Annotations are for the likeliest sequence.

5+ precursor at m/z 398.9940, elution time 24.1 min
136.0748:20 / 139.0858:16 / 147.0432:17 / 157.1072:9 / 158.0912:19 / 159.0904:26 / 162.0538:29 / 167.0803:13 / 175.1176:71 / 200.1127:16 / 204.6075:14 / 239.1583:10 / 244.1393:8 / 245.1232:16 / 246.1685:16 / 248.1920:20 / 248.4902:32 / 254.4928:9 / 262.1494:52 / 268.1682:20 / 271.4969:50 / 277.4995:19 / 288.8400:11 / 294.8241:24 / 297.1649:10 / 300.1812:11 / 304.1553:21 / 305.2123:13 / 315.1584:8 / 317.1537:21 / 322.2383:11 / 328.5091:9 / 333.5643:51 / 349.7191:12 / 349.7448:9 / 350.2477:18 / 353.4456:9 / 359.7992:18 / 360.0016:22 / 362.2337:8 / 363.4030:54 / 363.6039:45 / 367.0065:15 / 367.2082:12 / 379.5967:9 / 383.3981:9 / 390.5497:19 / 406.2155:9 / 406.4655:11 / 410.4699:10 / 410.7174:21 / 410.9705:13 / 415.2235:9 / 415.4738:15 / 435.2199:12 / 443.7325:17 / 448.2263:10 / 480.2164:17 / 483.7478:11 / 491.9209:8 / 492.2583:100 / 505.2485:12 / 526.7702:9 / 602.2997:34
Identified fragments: y1-H2O+ = 157.1072 | y1-NH3+ = 158.0912 | imm. W = 159.0904 | y1+ = 175.1176 | y2-H2O+ = 244.1393 | y2-NH3+ = 245.1232 | y2+ = 262.1494 | intact tag = 305.2123 | y8+++ = 328.5091 | b1+ = 362.2337 | y7-NH3++ = 435.2199 | y7++ = 443.7325 | y3+ = 448.2263 | y8-NH3++ = 483.7478 | y8++ = 492.2583 | y4+ = 505.2485 | y9-H3PO4++ = 526.7702 | y5+ = 602.2997
Peptide call: (+304.21)-GRS(+79.97)RS(+79.97)PQRPGWSR
Conf.: confident, 99%
Molecular formula: C71[13C]7H130N28[15N]2O27P2; Monoisotopic mass: 1989.9372 Da; Precursor mass error: -1.8 ppm; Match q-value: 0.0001; Order not fixed by the main ion series: R2-S5, Q7-R8

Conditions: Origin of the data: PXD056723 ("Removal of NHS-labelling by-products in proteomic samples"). Organisms in this study: Homo sapiens and Bos taurus. Sample conditions: strain: Expi293; material: cell line tryptic peptides; treatment: pooled quench conditions; extract: phosphopeptide enriched (Zr IMAC); pooled channels: Tris, hydroxylamine, methylamine quench. Digestion protease: trypsin. Recorded with HCD fragmentation (instrument: Orbitrap Ascend).